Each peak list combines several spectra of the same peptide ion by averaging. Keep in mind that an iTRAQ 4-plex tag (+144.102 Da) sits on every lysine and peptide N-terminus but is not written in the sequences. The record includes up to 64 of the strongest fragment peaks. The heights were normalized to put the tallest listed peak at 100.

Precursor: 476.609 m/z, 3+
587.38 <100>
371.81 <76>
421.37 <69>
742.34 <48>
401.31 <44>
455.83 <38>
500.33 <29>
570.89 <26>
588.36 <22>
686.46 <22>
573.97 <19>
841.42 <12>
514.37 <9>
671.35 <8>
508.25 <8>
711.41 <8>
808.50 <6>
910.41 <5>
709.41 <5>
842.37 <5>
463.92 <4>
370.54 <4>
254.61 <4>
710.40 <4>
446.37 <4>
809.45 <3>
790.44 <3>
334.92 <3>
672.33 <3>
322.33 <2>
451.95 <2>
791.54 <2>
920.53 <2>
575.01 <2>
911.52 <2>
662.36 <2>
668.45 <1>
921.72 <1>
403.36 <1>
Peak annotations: 254.61 = b3^2+, 334.92 = y6-H2O^2+, 371.81 = b5^2+, 401.31 = y3, 421.37 = b6^2+, 451.95 = y8-H2O^2+, 455.83 = b7-H2O^2+, 500.33 = y4, 508.25 = b3, 514.37 = b8^2+, 570.89 = b9^2+, 573.97 = y10^2+, 587.38 = y5, 588.36 = y5 13C, 671.35 = b4, 672.33 = b4 13C, 686.46 = y6, 742.34 = b5, 841.42 = b6, 842.37 = b6 13C, 910.41 = b7-H2O, 911.52 = b7-H2O 13C, 920.53 = y8, 921.72 = y8 13C
Match: HPEYAVSVLLR
Match probability: 99%
PTMs: only the fixed ones | Molecular formula: C63[13C]3H106N17[15N]O17 | Bonds covered: 8 of 10 | Order not fixed by the main ion series: P2-E3, L10-R11

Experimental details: Source organism: Arabidopsis thaliana. Peptide fragmentation: CID. Fragment m/z values are accurate only to about 0.5.